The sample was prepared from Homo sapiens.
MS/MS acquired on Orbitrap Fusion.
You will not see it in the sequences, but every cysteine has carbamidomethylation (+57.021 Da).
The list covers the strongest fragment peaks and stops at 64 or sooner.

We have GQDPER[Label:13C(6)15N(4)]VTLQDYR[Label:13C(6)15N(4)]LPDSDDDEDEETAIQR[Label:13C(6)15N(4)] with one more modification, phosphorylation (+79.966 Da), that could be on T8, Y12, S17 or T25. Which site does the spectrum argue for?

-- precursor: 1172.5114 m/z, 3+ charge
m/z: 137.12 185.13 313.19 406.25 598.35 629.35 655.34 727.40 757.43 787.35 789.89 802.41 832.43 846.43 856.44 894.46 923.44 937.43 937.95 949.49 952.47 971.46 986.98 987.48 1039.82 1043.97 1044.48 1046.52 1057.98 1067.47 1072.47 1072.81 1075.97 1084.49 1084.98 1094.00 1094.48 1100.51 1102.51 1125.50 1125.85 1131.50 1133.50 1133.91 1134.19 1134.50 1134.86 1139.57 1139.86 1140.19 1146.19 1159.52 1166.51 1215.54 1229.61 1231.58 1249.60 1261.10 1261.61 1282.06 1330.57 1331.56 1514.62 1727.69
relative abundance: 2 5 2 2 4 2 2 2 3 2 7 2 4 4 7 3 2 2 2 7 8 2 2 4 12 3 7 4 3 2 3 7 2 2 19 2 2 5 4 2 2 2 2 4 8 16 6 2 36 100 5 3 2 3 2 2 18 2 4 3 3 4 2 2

The site turns out to be S17: GQDPER[Label:13C(6)15N(4)]VTLQDYR[Label:13C(6)15N(4)]LPDS[Phospho]DDDEDEETAIQR[Label:13C(6)15N(4)]. Localization to S17 is in line with b13++ at 789.89, b14++ at 846.43 and b16++ at 952.47; localization to Y12 is not. y5+ at 598.35, y7+ at 856.44 and y9+ at 1100.51 can be matched with the modification on S17, but not with it on T25. The evidence from b13++ at 789.89, b16++ at 952.47 and b11+ at 1249.60 fits S17 and not T8.

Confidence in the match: almost certain, 99%
Assigned peaks:
185.13 → y1+
313.19 → y2+
598.35 → y5+
727.40 → y6+
789.89 → b13++
846.43 → b14++
856.44 → y7+
952.47 → b16++
971.46 → y8+
986.98 → b17-H3PO4++
987.48 → b17-H3PO4++ M+1
1044.48 → b18-H3PO4++
1072.47 → y26+++
1072.81 → y26+++ M+1
1084.49 → b18-H2O++
1084.98 → b18-NH3++
1100.51 → y9+
1139.86 → p-H3PO4+++
1140.19 → p-H3PO4+++ M+1
1159.52 → b20-H3PO4++
1166.51 → p-H2O+++
1215.54 → y10+
1231.58 → b11-H2O+
1249.60 → b11+
1330.57 → y11+
1331.56 → y11+ M+1
1514.62 → y13-H3PO4+